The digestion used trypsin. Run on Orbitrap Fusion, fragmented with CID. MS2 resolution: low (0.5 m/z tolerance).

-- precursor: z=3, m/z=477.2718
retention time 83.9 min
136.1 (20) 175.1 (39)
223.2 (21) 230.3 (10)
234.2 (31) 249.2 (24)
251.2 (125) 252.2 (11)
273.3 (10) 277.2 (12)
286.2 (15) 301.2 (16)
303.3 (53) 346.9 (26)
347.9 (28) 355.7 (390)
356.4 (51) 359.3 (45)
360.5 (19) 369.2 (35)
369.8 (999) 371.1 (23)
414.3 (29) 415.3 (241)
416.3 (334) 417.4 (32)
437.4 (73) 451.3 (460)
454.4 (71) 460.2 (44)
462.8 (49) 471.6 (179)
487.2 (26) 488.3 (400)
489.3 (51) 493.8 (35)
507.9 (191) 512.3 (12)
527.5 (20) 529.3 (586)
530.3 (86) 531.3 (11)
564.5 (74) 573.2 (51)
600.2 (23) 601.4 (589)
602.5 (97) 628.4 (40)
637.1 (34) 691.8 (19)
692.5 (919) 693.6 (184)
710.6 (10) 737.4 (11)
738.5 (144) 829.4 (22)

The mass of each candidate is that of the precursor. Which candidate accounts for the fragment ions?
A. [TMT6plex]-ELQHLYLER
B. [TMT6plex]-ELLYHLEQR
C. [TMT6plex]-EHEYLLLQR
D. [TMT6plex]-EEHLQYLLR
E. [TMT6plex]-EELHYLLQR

Pick E, [TMT6plex]-EELHYLLQR.

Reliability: secure
Peak labels: 175.1 y1+, 303.3 y2+, 416.3 y3+, 529.3 y4+, 692.5 y5+, 346.9 y5++, 829.4 y6+, 415.3 y6++, 359.3 b1+, 488.3 b2+, 601.4 b3+, 738.5 b4+, 369.8 b4++, 451.3 b5++, 507.9 b6++, 564.5 b7++, 628.4 b8++, 136.1 imm(Y), 417.4 y3+ isotope, 489.3 b2+ isotope, 530.3 y4+ isotope, 602.5 b3+ isotope, 693.6 y5+ isotope